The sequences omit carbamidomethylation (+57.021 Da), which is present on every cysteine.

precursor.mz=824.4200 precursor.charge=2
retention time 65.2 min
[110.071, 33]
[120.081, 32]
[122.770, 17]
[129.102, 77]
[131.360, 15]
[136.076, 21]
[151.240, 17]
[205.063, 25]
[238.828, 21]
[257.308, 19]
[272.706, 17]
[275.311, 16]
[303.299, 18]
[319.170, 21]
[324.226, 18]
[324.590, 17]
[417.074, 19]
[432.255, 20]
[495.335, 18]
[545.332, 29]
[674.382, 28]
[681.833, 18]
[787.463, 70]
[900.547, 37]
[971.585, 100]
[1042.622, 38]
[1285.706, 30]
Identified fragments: 319.170 (y3); 432.255 (y4); 545.332 (y5); 674.382 (y6); 787.463 (y7); 900.547 (y8); 971.585 (y9); 1042.622 (y10); 1285.706 (y12); 205.063 (b2)
Best match: GM[Oxidation]GTNEAAIIEILSGR - 0.99
Modified residues: oxidation on M2
Calculated mass: 1646.8298 Da
Precursor neutral mass: 1646.825 Da

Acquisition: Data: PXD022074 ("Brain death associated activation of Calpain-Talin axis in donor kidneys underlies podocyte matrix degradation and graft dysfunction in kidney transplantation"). organism=Homo sapiens. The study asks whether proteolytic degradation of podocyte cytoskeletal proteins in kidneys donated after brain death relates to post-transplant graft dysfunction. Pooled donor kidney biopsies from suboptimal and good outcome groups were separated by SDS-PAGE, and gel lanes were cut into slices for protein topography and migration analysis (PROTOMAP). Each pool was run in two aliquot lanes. The sample was digested using trypsin. Instrument: Q Exactive HF.